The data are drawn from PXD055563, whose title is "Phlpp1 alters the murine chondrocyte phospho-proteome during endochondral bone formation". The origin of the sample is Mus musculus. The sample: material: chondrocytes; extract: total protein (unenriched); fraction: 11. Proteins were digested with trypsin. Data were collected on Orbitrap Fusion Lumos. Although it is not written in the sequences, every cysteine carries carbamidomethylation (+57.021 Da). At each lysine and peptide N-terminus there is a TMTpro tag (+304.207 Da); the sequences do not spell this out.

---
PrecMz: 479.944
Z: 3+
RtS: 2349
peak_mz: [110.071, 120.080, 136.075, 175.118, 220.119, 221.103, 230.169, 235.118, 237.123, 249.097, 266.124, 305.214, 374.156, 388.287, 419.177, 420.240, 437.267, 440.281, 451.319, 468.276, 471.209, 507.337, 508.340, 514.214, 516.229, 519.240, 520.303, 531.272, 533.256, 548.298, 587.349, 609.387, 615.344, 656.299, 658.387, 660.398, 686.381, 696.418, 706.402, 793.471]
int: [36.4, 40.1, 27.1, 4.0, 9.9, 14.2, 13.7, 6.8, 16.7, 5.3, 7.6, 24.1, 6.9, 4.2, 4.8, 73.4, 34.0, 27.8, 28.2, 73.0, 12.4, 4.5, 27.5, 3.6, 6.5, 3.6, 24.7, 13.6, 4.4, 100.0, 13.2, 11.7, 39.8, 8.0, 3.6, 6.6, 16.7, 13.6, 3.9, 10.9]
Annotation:
451.319 → y1 +K
508.340 → y2 +G
609.387 → y3 +T
696.418 → y4 +S
793.471 → y5 +P
420.240 → b1 +D
548.298 → b2 +Q
531.272 → b2-NH3
520.303 → a2
305.214 → whole tag
Candidates, best first: {"DQPPSTGK": 0.99}
Modified residues: only the fixed ones; Formula: C50[13C]14H106N12[15N]4O20; Calculated mass: 1436.8120 Da; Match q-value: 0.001; From protein: Myb-binding protein 1A (Mybbp1a, Q7TPV4); Precursor neutral mass: 1436.810 Da